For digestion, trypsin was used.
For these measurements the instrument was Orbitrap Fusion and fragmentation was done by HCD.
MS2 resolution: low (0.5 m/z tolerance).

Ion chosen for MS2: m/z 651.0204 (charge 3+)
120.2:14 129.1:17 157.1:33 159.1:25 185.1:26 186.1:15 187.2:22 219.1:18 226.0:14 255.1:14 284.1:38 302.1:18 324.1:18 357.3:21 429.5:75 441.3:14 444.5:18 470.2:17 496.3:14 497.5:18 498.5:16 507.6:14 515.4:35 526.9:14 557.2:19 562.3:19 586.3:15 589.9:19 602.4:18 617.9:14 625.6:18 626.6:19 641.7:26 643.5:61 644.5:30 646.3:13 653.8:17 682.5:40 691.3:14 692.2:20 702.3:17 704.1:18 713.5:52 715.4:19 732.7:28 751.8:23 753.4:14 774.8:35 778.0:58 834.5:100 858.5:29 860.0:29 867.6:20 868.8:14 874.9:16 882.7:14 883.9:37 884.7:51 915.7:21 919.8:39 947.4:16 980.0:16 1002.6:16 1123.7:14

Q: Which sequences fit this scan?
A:
1. IAVLGDMKELGAAGEALHR, confident, 99%

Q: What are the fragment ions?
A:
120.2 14 unassigned
129.1 17 unassigned
157.1 33 a2 or y1-H2O
159.1 25 unassigned
185.1 26 b2
186.1 15 unassigned
187.2 22 unassigned
219.1 18 unassigned
226.0 14 unassigned
255.1 14 unassigned
284.1 38 b3
302.1 18 unassigned
324.1 18 unassigned
357.3 21 unassigned
429.5 75 unassigned
441.3 14 y9 2+
444.5 18 unassigned
470.2 17 unassigned
496.3 14 y4
497.5 18 unassigned
498.5 16 unassigned
507.6 14 unassigned
515.4 35 unassigned
526.9 14 b10-H2O 2+
557.2 19 unassigned
562.3 19 y11 2+
586.3 15 unassigned
589.9 19 y17 3+
602.4 18 unassigned
617.9 14 unassigned
625.6 18 unassigned
626.6 19 y12 2+ or b13-H2O 2+
641.7 26 unassigned
643.5 61 unassigned
644.5 30 unassigned
646.3 13 unassigned
653.8 17 unassigned
682.5 40 y6
691.3 14 unassigned
692.2 20 y13 2+
702.3 17 unassigned
704.1 18 unassigned
713.5 52 unassigned
715.4 19 unassigned
732.7 28 unassigned
751.8 23 unassigned
753.4 14 y7
774.8 35 unassigned
778.0 58 y15 2+
834.5 100 y16 2+
858.5 29 unassigned
860.0 29 unassigned
867.6 20 unassigned
868.8 14 unassigned
874.9 16 unassigned
882.7 14 unassigned
883.9 37 y17 2+
884.7 51 unassigned
915.7 21 unassigned
919.8 39 y18 2+
947.4 16 unassigned
980.0 16 unassigned
1002.6 16 unassigned
1123.7 14 y11